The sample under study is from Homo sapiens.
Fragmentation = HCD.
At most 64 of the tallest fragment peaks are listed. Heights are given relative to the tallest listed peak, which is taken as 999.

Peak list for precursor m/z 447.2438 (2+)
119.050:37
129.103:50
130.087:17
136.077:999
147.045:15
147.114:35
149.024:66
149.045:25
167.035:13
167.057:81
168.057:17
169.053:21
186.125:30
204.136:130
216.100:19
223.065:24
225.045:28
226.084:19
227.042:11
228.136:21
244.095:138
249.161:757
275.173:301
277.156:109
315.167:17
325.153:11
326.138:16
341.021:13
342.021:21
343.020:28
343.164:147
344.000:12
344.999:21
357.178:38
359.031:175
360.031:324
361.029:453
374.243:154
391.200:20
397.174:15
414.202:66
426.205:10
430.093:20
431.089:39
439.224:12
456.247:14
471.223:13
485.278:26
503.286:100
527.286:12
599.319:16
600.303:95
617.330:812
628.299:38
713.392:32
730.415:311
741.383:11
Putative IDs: {"YLNEVAGK": 0.99}
PTMs: none; Theoretical neutral mass: 892.4654 Da; Bond coverage: 7 of 7; Protein: Argininosuccinate synthase (ASS1, P00966); Observed mass: 892.473 Da
Fragment assignments: imm. Y (136.077), y6 (617.330), a2 (249.161), y7 (730.415), y3 (275.173), y4 (374.243), int. NEV (343.164), int. NE (244.095), y2 (204.136), b2 (277.156), y5 (503.286), y6-NH3 (600.303), int. NEVA (414.202), y1-H2O (129.103), int. LNE (357.178), y1 (147.114), y7-NH3 (713.392), y2-H2O (186.125), y5-H2O (485.278), int. LN (228.136), b3 (391.200), int. NE-CO (216.100), int. NE-H2O (226.084), y1-NH3 (130.087), y6-H2O (599.319), int. LNEV (456.247), int. NEV-H2O (325.153)